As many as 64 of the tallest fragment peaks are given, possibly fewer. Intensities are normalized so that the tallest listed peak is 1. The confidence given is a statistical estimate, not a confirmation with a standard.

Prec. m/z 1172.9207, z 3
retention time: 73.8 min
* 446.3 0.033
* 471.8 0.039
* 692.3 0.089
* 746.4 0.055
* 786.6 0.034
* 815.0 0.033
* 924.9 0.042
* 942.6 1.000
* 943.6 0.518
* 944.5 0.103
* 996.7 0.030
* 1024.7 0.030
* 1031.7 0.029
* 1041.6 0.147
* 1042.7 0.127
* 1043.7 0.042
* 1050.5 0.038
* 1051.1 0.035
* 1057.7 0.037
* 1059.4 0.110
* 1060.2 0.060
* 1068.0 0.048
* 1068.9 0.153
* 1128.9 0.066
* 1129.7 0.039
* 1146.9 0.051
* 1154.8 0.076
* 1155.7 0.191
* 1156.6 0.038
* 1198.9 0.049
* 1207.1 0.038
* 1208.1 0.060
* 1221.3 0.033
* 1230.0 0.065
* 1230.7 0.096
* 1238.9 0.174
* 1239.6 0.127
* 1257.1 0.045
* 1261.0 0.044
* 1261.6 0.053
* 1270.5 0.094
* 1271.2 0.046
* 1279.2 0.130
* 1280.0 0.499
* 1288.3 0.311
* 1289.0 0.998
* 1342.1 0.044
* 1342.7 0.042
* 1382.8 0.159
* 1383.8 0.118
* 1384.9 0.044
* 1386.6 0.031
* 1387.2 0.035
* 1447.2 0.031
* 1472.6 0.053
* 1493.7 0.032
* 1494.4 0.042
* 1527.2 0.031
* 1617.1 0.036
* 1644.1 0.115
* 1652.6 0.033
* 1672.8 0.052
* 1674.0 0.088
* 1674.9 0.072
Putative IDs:
1) TIAMDSTDGLVRGQEVTDTGSPIMVPVGNETLGR (0.90)
Modified residues: none | Chemical formula: C146H246N42O54S2 | Theoretical neutral mass: 3515.7236 Da | Intensity explained: 54% | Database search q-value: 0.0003 | Protein's organism: Rhizobium leguminosarum | Observed mass: 3515.740 Da | Order not fixed by the main ion series: T1-D8, G9-V16, T17-S21, P22-M24, P26-V27, G28-E30, T31-R34
Peak annotations:
* 446.3 0.033 y4
* 471.8 0.039 y9^2
* 692.3 0.089 y13^2 or a7
* 746.4 0.055 y7
* 786.6 0.034 unassigned
* 815.0 0.033 unassigned
* 924.9 0.042 unassigned
* 942.6 1.000 y9
* 943.6 0.518 y9 isotope
* 944.5 0.103 unassigned
* 996.7 0.030 unassigned
* 1024.7 0.030 unassigned
* 1031.7 0.029 unassigned
* 1041.6 0.147 y10
* 1042.7 0.127 unassigned
* 1043.7 0.042 unassigned
* 1050.5 0.038 unassigned
* 1051.1 0.035 unassigned
* 1057.7 0.037 unassigned
* 1059.4 0.110 b21-H2O^2 or b21-NH3^2
* 1060.2 0.060 unassigned
* 1068.0 0.048 b21^2
* 1068.9 0.153 unassigned
* 1128.9 0.066 unassigned
* 1129.7 0.039 unassigned
* 1146.9 0.051 unassigned
* 1154.8 0.076 unassigned
* 1155.7 0.191 y11-NH3
* 1156.6 0.038 y11-NH3 isotope
* 1198.9 0.049 unassigned
* 1207.1 0.038 unassigned
* 1208.1 0.060 unassigned
* 1221.3 0.033 unassigned
* 1230.0 0.065 unassigned
* 1230.7 0.096 unassigned
* 1238.9 0.174 b24^2
* 1239.6 0.127 unassigned
* 1257.1 0.045 unassigned
* 1261.0 0.044 unassigned
* 1261.6 0.053 unassigned
* 1270.5 0.094 unassigned
* 1271.2 0.046 unassigned
* 1279.2 0.130 b25-H2O^2
* 1280.0 0.499 b25-NH3^2
* 1288.3 0.311 b25^2
* 1289.0 0.998 unassigned
* 1342.1 0.044 y26^2
* 1342.7 0.042 unassigned
* 1382.8 0.159 y13
* 1383.8 0.118 y13 isotope
* 1384.9 0.044 unassigned
* 1386.6 0.031 unassigned
* 1387.2 0.035 unassigned
* 1447.2 0.031 unassigned
* 1472.6 0.053 unassigned
* 1493.7 0.032 unassigned
* 1494.4 0.042 unassigned
* 1527.2 0.031 unassigned
* 1617.1 0.036 unassigned
* 1644.1 0.115 unassigned
* 1652.6 0.033 unassigned
* 1672.8 0.052 unassigned
* 1674.0 0.088 b16
* 1674.9 0.072 b16 isotope

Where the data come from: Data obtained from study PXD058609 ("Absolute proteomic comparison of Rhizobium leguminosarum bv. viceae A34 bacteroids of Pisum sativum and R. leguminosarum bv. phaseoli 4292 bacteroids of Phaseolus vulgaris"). Recorded for this sample: material: root nodule bacteroids. Enzyme: trypsin. Spectra were recorded on LTQ Orbitrap using CID fragmentation. MS2 resolution: low (0.5 m/z tolerance).